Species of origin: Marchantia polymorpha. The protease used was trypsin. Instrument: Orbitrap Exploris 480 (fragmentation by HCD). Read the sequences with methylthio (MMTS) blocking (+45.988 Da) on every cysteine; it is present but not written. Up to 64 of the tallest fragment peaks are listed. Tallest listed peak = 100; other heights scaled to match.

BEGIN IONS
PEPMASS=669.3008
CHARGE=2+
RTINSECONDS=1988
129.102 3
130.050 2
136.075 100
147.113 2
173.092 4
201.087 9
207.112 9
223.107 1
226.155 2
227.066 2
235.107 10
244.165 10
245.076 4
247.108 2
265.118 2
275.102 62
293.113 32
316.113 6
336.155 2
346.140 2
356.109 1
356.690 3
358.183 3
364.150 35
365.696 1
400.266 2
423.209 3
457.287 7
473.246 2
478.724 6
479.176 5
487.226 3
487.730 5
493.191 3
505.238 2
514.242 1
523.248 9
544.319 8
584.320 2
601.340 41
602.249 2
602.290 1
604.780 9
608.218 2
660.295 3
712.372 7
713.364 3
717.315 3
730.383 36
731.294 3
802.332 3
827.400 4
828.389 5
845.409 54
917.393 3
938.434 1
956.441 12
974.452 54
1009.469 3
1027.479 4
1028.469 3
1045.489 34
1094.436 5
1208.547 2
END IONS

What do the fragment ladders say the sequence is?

Since the precursor at m/z 669.3008 has charge 2+, its neutral mass is 1336.587 Da.

y ladder as read from the C-terminus, with water plus a proton (19.018) as the base:
y1 147.113: +128.095 = K
y2 244.165: +97.052 = P
y3 400.266: +156.101 = R
y4 457.287: +57.021 = G
y5 544.319: +87.032 = S
y6 601.340: +57.021 = G
y7 730.383: +129.043 = E
y8 845.409: +115.026 = D
y9 974.452: +129.043 = E
y10 1045.489: +71.037 = A
y11 1208.547: +163.058 = Y
How far from the last y ion to MH+? 129.05 = tentatively E

b ladder from the N-terminus, baseline proton = 1.007:
b1 130.050: +129.043 = tentatively E
b2 293.113: +163.063 = Y
b3 364.150: +71.037 = A
b4 493.191: +129.041 = E
b5 608.218: +115.027 = D
b? 1094.436: +486.218 = a gap that this step does not resolve
Going from the last b ion to the whole peptide (MH+ minus water): 225.15 = a gap (could be K + P, in either order)

What the steps support is [129.043]YAEDEGSGRPK; they leave the rest open.

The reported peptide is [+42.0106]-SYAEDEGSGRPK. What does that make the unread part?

The gap of 129.043 is [+42.0106]-S, calculated 129.043.
Peptide mass: 1336.590 Da (calculated).

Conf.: very high
Annotated peaks:
129.102  y1-H2O
130.050  b1
136.075  imm. Y
147.113  y1
173.092  internal AE-CO
201.087  internal AE
207.112  internal YA-CO
226.155  y2-H2O
227.066  internal ED-H2O
235.107  internal YA
244.165  y2
245.076  internal ED
265.118  a2
275.102  b2-H2O
293.113  b2
316.113  internal AED
336.155  a3
346.140  b3-H2O
356.690  y7-H2O 2+
358.183  internal GSGR
364.150  b3
365.696  y7 2+
400.266  y3
423.209  y8 2+
457.287  y4
478.724  y9-H2O 2+
479.176  internal YAED
487.730  y9 2+
493.191  b4
514.242  y10-H2O 2+
523.248  y10 2+
544.319  y5
601.340  y6
604.780  y11 2+
608.218  b5
660.295  parent-H2O 2+
712.372  y7-H2O
730.383  y7
827.400  y8-H2O
828.389  y8-NH3
845.409  y8
956.441  y9-H2O
974.452  y9
1027.479  y10-H2O
1028.469  y10-NH3
1045.489  y10
1094.436  b10
1208.547  y11